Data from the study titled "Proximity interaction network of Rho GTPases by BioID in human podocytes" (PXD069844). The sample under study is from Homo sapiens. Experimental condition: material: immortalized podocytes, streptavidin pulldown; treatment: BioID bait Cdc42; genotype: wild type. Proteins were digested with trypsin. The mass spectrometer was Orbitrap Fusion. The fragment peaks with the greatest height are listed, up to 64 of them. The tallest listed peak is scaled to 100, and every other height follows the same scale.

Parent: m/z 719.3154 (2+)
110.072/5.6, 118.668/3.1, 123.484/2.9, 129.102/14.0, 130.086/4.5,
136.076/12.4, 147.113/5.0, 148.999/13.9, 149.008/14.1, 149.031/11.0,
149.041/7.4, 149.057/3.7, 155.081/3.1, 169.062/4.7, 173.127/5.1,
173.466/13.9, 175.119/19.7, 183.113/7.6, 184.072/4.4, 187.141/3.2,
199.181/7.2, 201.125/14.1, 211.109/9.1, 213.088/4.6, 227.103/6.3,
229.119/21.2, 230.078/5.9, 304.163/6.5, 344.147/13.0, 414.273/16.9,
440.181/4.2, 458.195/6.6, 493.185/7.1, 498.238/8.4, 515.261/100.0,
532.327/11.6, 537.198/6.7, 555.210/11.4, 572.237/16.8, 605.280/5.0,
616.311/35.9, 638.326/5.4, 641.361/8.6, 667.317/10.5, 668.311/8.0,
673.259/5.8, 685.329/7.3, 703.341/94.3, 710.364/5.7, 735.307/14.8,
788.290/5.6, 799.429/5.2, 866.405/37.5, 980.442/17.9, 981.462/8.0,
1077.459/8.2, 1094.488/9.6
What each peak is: 175.12 [y1 +R]; 304.16 [y2 +E]; 515.26 [y4 +PN]; 616.31 [y5 +T]; 703.34 [y6 +S]; 866.41 [y7 +Y]; 980.44 [y8 +N]; 1094.49 [y9 +N]; 229.12 [b2 +[Formyl]-SL]; 344.15 [b3 +D]; 458.20 [b4 +N]; 572.24 [b5 +N]; 735.31 [b6 +Y]; 498.24 [y4-NH3]; 685.33 [y6-H2O]; 1077.46 [y9-NH3]; 211.11 [b2-H2O]; 440.18 [b4-H2O]; 555.21 [b5-NH3]; 201.13 [a2]; 230.08 [internal DN]; 136.08 [imm(Y)]
Putative IDs:
1. [Formyl]-SLDNNYSTPNER 85%
2. something unlisted 15%
PTMs: formylation on the N-terminus
Chemical formula: C58H88N18O25
Calculated mass: 1436.6168 Da
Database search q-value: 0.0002
Protein match: Catenin delta-1 (CTNND1, O60716)
Position in protein: 899-910
Taxon: Homo sapiens
Observed mass: 1436.616 Da